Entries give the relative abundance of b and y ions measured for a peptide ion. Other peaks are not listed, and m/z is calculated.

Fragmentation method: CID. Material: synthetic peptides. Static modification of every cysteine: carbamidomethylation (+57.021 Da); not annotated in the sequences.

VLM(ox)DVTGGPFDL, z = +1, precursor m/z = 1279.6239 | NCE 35
360.195 : 3 <b3>;
475.222 : 6 <b4>;
491.250 : 10 <y4>;
548.271 : 8 <y5>;
574.291 : 11 <b5>;
605.293 : 15 <y6>;
675.338 : 24 <b6>;
706.341 : 69 <y7>;
732.360 : 25 <b7>;
789.381 : 64 <b8>;
805.409 : 9 <y8>;
886.434 : 6 <b9>;
920.436 : 8 <y9>;
1033.502 : 41 <b10>;
1067.471 : 19 <y10>;
1148.529 : 100 <b11>;
1180.555 : 2 <y11>

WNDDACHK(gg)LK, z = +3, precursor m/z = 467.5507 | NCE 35
147.113 : 3 <y1>;
260.197 : 7 <y2>;
301.130 : 9 <b2>;
320.200 : 11 <y4++>;
400.216 : 25 <y5++>;
416.156 : 2 <b3>;
435.734 : 65 <y6++>;
450.159 : 43 <b7++>;
493.248 : 72 <y7++>;
502.335 : 10 <y3>;
531.183 : 6 <b4>;
550.761 : 99 <y8++>;
571.228 : 11 <b8++>;
602.221 : 2 <b5>;
607.783 : 100 <y9++>;
627.770 : 31 <b9++>;
639.394 : 8 <y4>

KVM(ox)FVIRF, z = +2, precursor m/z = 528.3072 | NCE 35
166.086 : 6 <y1>;
228.171 : 14 <b2>;
261.641 : 1 <b4++>;
311.175 : 12 <b5++>;
322.187 : 18 <y2>;
341.208 : 1 <y5++>;
375.206 : 7 <b3>;
414.725 : 8 <y6++>;
435.271 : 40 <y3>;
445.768 : 45 <b7++>;
464.260 : 12 <y7++>;
534.340 : 23 <y4>;
621.343 : 12 <b5>;
681.408 : 80 <y5>;
734.427 : 12 <b6>;
828.444 : 100 <y6>;
927.512 : 69 <y7>

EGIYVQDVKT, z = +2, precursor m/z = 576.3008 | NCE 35
187.071 : 10 <b2>;
248.160 : 48 <y2>;
295.661 : 5 <y5++>;
300.155 : 25 <b3>;
345.195 : 2 <y6++>;
347.229 : 40 <y3>;
426.727 : 18 <y7++>;
462.256 : 55 <y4>;
463.219 : 25 <b4>;
483.269 : 18 <y8++>;
511.779 : 10 <y9++>;
516.772 : 48 <b9++>;
562.287 : 35 <b5>;
590.314 : 92 <y5>;
689.383 : 80 <y6>;
690.346 : 35 <b6>;
805.373 : 30 <b7>;
852.446 : 100 <y7>;
904.441 : 80 <b8>;
965.530 : 5 <y8>;
1022.552 : 2 <y9>;
1032.536 : 10 <b9>

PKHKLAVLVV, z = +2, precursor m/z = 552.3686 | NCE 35
217.155 : 2 <y2>;
226.155 : 5 <b2>;
387.753 : 3 <b7++>;
444.295 : 10 <b8++>;
493.829 : 100 <b9++>;
503.842 : 1 <y9++>;
604.393 : 1 <b5>;
675.430 : 3 <b6>;
741.523 : 2 <y7>;
774.498 : 7 <b7>;
878.582 : 13 <y8>;
887.583 : 7 <b8>

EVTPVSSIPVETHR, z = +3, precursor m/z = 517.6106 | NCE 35
229.118 : 1 <b2>;
312.178 : 19 <y2>;
369.698 : 13 <y6++>;
426.240 : 3 <y7++>;
469.756 : 4 <y8++>;
562.807 : 5 <y10++>;
611.333 : 100 <y11++>;
661.857 : 20 <y12++>;
738.389 : 8 <y6>

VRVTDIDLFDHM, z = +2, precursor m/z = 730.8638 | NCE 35
256.177 : 1 <b2>;
287.117 : 18 <y2>;
400.219 : 5 <b7++>;
402.144 : 12 <y3>;
456.293 : 4 <b4>;
456.761 : 2 <b8++>;
503.221 : 2 <y8++>;
530.295 : 2 <b9++>;
549.213 : 10 <y4>;
553.745 : 4 <y9++>;
571.320 : 77 <b5>;
587.809 : 4 <b10++>;
603.279 : 2 <y10++>;
656.338 : 71 <b11++>;
662.297 : 45 <y5>;
681.330 : 6 <y11++>;
684.404 : 20 <b6>;
777.324 : 10 <y6>;
799.431 : 69 <b7>;
890.408 : 36 <y7>;
912.515 : 27 <b8>;
1005.435 : 4 <y8>;
1059.583 : 36 <b9>;
1106.482 : 2 <y9>;
1174.610 : 100 <b10>;
1205.551 : 7 <y10>;
1311.669 : 2 <b11>

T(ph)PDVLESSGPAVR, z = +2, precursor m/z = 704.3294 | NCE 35
274.187 : 7 <y2>;
279.074 : 6 <b2>;
293.669 : 2 <y6++>;
337.185 : 3 <y7++>;
345.224 : 3 <y3>;
394.101 : 4 <b3>;
442.277 : 26 <y4>;
458.248 : 8 <y9++>;
493.169 : 32 <b4>;
499.299 : 43 <y5>;
565.296 : 8 <y11++>;
586.331 : 33 <y6>;
606.253 : 37 <b5>;
613.822 : 16 <y12++>;
673.363 : 100 <y7>;
735.296 : 15 <b6>;
802.405 : 60 <y8>;
822.328 : 2 <b7>;
909.360 : 9 <b8>;
915.489 : 78 <y9>;
966.382 : 1 <b9>;
1014.558 : 20 <y10>;
1063.434 : 2 <b10>;
1129.585 : 7 <y11>;
1134.471 : 5 <b11>;
1226.638 : 3 <y12>;
1233.540 : 7 <b12>

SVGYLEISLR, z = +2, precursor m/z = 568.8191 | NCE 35
175.119 : 17 <y1>;
187.108 : 13 <b2>;
244.129 : 16 <b3>;
288.203 : 26 <y2>;
309.184 : 3 <y5++>;
365.727 : 5 <y6++>;
375.235 : 37 <y3>;
407.193 : 14 <b4>;
447.258 : 15 <y7++>;
475.769 : 13 <y8++>;
488.319 : 35 <y4>;
520.277 : 24 <b5>;
525.303 : 100 <y9++>;
617.362 : 48 <y5>;
649.319 : 12 <b6>;
730.446 : 57 <y6>;
762.403 : 11 <b7>;
849.435 : 9 <b8>;
893.509 : 5 <y7>;
950.531 : 79 <y8>;
962.519 : 6 <b9>

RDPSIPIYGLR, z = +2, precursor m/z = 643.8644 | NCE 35
272.135 : 35 <b2>;
456.220 : 2 <b4>;
471.756 : 1 <b8++>;
500.267 : 2 <b9++>;
508.288 : 4 <y4>;
569.304 : 12 <b5>;
621.372 : 5 <y5>;
718.425 : 18 <y6>;
779.441 : 7 <b7>;
831.509 : 3 <y7>;
918.541 : 2 <y8>;
942.504 : 5 <b8>;
999.526 : 7 <b9>;
1015.594 : 100 <y9>;
1112.610 : 11 <b10>;
1130.620 : 7 <y10>

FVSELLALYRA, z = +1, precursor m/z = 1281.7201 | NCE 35
409.219 : 5 <y3>;
463.219 : 4 <b4>;
522.303 : 10 <y4>;
576.303 : 8 <b5>;
593.341 : 5 <y5>;
689.387 : 11 <b6>;
706.425 : 8 <y6>;
760.424 : 26 <b7>;
819.509 : 100 <y7>;
873.508 : 12 <b8>;
948.551 : 9 <y8>;
1035.583 : 9 <y9>;
1036.571 : 6 <b9>;
1134.652 : 8 <y10>;
1192.672 : 92 <b10>

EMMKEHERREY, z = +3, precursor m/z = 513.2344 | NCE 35
312.167 : 47 <y4++>;
376.688 : 7 <y5++>;
445.217 : 100 <y6++>;
509.739 : 20 <y7++>;
573.786 : 53 <y8++>;
614.290 : 7 <b9++>;
623.326 : 13 <y4>;
639.306 : 73 <y9++>;
678.811 : 40 <b10++>;
704.827 : 13 <y10++>